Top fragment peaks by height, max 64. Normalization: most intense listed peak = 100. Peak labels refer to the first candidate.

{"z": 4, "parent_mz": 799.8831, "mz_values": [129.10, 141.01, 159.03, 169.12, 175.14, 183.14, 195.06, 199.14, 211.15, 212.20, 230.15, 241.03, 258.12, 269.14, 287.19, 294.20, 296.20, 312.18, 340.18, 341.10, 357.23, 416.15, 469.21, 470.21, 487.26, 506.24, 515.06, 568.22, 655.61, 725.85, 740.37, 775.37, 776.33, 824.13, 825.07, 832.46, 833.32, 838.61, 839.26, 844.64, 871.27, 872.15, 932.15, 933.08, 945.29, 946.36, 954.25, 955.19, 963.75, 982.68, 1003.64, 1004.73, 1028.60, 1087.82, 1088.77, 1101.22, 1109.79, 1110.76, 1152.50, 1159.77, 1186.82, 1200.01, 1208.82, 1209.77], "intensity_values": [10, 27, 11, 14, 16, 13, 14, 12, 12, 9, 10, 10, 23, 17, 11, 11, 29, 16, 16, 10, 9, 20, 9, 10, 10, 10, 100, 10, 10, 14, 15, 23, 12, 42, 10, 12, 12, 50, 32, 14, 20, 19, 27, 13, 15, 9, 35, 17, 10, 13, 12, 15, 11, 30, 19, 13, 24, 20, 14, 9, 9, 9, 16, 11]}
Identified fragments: no assignments
Peptide matches: no peptide assigned
Precursor neutral mass: 3195.503 Da

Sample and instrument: Sampled organism(s): Mus musculus. Data were collected on Orbitrap Fusion Lumos. Fragment tolerance: 0.5 m/z.